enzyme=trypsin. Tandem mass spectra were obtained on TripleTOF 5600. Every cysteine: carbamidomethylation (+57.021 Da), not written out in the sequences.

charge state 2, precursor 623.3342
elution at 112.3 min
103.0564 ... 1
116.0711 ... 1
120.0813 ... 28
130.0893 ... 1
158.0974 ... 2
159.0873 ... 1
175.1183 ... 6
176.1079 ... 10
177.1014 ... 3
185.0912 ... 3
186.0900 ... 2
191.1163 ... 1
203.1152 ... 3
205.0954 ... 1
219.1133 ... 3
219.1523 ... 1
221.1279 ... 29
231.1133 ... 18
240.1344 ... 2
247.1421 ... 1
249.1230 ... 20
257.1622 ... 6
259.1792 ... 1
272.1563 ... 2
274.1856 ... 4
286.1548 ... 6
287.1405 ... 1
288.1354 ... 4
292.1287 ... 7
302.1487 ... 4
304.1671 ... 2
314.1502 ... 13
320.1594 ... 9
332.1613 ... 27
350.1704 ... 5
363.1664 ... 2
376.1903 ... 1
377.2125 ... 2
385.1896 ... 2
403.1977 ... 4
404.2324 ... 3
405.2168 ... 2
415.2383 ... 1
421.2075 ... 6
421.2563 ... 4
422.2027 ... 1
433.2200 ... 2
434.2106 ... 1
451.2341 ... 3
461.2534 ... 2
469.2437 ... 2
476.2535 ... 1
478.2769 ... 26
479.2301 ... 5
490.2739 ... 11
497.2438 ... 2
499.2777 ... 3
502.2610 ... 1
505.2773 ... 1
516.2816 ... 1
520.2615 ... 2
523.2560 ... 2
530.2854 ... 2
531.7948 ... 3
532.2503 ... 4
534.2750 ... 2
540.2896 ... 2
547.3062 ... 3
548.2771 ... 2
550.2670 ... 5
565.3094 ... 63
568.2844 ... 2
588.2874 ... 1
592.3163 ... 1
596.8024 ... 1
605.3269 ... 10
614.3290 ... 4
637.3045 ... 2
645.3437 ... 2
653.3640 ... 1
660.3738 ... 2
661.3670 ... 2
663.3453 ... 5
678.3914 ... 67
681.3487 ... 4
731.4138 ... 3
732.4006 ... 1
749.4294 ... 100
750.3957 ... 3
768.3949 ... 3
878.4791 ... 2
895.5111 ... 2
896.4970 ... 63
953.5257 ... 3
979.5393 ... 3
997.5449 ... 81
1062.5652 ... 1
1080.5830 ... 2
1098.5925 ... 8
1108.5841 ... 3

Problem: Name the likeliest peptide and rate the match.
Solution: FTTFALSGFVR
Confidence: confident, 99%

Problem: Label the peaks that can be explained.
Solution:
y1 175.1183
y2 274.1856
y3 421.2563
y4 478.2769
y5 565.3094
y6 678.3914
y7 749.4294
y8 896.4970
y9 997.5449
y9(2+) 499.2777
y10 1098.5925
b2 249.1230
b3 350.1704
b4 497.2438
b7 768.3949
y2-NH3 257.1622
y3-NH3 404.2324
y4-NH3 461.2534
y5-NH3 548.2771
y6-H2O 660.3738
y6-NH3 661.3670
y7-H2O 731.4138
y7-NH3 732.4006
y8-H2O 878.4791
y9-H2O 979.5393
y9-H2O(2+) 490.2739
y10-H2O 1080.5830
b2-H2O 231.1133
b3-H2O 332.1613
b4-H2O 479.2301
b5-H2O 550.2670
b6-H2O 663.3453
a2 221.1279
a4 469.2437
precursor-H2O(2+) 614.3290
int. GF-CO 177.1014
int. FA-CO 191.1163
int. GF 205.0954
int. FA 219.1133
int. FV 247.1421
int. SGF 292.1287
int. TFA-H2O 302.1487
int. GFV 304.1671
int. TFA 320.1594
int. TTFA 421.2075
imm F 120.0813

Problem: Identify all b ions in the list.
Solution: b2, b3, b4 and b7.